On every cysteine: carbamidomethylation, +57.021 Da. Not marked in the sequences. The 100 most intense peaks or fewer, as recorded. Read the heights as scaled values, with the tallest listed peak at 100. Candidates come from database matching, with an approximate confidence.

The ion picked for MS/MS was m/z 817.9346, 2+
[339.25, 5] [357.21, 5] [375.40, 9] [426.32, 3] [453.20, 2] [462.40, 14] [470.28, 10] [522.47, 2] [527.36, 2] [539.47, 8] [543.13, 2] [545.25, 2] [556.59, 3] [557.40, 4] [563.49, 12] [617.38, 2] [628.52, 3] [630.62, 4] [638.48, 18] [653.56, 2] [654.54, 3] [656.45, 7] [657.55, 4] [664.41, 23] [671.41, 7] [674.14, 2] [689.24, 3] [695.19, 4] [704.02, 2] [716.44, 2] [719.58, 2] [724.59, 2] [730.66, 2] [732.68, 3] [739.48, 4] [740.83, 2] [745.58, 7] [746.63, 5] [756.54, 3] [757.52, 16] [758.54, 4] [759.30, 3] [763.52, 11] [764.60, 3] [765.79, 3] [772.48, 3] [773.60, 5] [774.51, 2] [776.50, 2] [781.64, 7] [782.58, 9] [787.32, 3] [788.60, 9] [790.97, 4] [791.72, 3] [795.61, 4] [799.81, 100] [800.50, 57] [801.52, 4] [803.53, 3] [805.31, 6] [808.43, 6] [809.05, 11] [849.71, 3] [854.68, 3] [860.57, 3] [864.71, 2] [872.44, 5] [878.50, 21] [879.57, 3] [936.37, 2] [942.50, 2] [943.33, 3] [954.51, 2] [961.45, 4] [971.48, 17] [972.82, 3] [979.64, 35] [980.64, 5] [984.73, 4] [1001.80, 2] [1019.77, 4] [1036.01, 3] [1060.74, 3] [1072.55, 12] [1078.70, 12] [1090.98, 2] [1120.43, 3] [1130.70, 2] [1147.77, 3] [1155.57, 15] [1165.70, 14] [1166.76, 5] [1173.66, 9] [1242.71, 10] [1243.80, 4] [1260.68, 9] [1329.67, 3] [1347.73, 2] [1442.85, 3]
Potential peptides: {"[+27.9949]-LSQLSVTDVTTSSLR": "85%"}
PTMs: formylation on the N-terminus | Formula: C68H119N19O27 | Theoretical neutral mass: 1633.8523 Da | Error: +1.4 ppm | Backbone bonds with an ion: 10 of 14 | Order not shown by the fragments: L1-L4, L14-R15
Explained peaks:
  375.40 y3+
  462.40 y4+
  563.49 y5+
  664.41 y6+
  763.52 y7+
  878.50 y8+
  979.64 y9+
  1078.70 y10+
  1165.70 y11+
  470.28 b4+
  557.40 b5+
  656.45 b6+
  757.52 b7+
  872.44 b8+
  971.48 b9+
  1072.55 b10+
  1173.66 b11+
  1260.68 b12+
  1347.73 b13+
  745.58 y7-H2O+
  860.57 y8-H2O+
  1060.74 y10-H2O+
  1147.77 y11-H2O+
  339.25 b3-H2O+
  539.47 b5-H2O+
  638.48 b6-H2O+
  739.48 b7-H2O+
  954.51 b9-NH3+
  1155.57 b11-H2O+
  1242.71 b12-H2O+
  1329.67 b13-H2O+
  1442.85 b14-H2O+
  628.52 a6+
  809.05 precursor-H2O++
  657.55 b6+ M+1
  758.54 b7+ M+1
  764.60 y7+ M+1
  879.57 y8+ M+1
  980.64 y9+ M+1
  1166.76 y11+ M+1

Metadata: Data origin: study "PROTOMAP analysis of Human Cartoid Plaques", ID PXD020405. Material from Homo sapiens was analysed. Digestion: trypsin. MS2 fragmentation method: CID. Low-resolution MS/MS; allow 0.5 m/z on fragment masses.